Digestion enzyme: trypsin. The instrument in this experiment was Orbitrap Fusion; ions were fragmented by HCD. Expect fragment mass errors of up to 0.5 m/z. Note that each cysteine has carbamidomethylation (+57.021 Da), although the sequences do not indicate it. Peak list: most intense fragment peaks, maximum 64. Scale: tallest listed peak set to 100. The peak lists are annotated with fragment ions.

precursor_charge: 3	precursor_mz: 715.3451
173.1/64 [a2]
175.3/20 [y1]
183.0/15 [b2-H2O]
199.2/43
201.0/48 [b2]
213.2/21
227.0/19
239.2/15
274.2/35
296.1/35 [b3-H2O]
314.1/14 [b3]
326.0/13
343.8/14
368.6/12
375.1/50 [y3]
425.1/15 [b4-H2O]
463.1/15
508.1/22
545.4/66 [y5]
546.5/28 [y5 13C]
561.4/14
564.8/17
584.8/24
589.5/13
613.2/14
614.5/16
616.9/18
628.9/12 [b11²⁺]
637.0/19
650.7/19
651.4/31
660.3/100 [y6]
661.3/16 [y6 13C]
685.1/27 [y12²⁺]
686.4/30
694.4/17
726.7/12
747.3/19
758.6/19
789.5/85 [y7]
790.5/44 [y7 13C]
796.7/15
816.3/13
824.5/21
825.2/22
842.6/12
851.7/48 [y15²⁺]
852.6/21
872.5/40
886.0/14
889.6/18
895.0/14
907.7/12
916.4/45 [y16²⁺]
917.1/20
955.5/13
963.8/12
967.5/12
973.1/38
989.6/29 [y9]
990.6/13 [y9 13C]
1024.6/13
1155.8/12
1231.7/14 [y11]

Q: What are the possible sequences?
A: EALETMTHEITVEDGLAER
Assignment confidence: 99%

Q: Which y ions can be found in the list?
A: y1, y3, y5, y6, y7, y9, y11, y12, y15 and y16.

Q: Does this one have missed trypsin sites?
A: No.